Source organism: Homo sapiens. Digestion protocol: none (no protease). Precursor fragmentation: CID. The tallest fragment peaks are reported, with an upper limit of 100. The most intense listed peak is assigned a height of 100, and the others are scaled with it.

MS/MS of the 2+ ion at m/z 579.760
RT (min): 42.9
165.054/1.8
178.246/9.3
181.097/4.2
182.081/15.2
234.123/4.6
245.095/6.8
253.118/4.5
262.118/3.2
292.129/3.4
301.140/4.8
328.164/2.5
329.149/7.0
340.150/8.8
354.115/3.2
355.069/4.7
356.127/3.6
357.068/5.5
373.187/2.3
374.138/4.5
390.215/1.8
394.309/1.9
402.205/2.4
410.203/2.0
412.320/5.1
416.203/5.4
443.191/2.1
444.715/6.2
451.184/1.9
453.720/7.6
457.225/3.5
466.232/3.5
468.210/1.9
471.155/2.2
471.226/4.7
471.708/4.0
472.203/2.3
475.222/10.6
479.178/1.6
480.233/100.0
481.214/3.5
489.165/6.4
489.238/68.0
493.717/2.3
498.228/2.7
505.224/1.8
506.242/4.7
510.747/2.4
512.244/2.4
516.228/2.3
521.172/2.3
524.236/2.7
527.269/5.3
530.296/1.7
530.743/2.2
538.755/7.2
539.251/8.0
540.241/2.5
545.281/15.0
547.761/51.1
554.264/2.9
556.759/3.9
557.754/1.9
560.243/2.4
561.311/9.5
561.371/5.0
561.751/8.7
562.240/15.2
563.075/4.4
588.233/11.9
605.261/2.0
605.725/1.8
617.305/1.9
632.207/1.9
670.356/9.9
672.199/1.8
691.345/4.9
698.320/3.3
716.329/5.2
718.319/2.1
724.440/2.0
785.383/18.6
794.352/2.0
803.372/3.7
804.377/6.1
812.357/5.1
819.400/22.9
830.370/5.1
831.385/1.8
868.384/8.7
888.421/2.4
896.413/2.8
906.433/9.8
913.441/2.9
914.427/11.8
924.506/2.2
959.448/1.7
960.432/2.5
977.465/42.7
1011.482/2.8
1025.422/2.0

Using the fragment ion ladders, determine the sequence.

At charge 2+, a precursor m/z of 579.760 gives a neutral mass of 1157.505 Da.

The y-ion series, read from the C-terminus, with a start of 19.018 (water plus a proton):
y1 182.081: +163.063 = Y
y2 329.149: +147.068 = F
y3 443.191: +114.042 = N
y5 670.356: +227.165 = a gap that could be K + V
y6 785.383: +115.027 = D
y7 914.427: +129.044 = E
y8 1011.482: +97.055 = P
MH+ exceeds the last y ion by 147.03, corresponding to M(+15.99)

From the N-terminus, the b series, with one proton (1.007) as its origin:
b2 245.095: +244.088 = a gap that could be D + E, or M(+15.99) + P
b3 374.138: +129.043 = E
b4 489.165: +115.027 = D
b5 588.233: +99.068 = V
b6 716.329: +128.096 = K
b7 830.370: +114.041 = N
The gap from the last b ion to the whole peptide (MH+, less water) is 310.13, which corresponds to a gap that could be F + Y

The peptide in the match is M[+15.9949]PEDVKNFY, at 1157.506 Da by calculation.

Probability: 0.99
Peak annotations: 181.097 [b2-CH4SO] | 182.081 [y1] | 245.095 [b2] | 329.149 [y2] | 356.127 [b3-H2O] | 374.138 [b3] | 443.191 [y3] | 471.155 [b4-H2O] | 489.165 [b4] | 506.242 [y8^2] | 524.236 [b5-CH4SO] | 547.761 [parent-CH4SO^2] | 554.264 [y4-NH3] | 588.233 [b5] | 670.356 [y5] | 698.320 [b6-H2O] | 716.329 [b6] | 785.383 [y6] | 812.357 [b7-H2O] | 830.370 [b7] | 896.413 [y7-H2O] | 913.441 [b8-CH4SO] | 914.427 [y7] | 1011.482 [y8]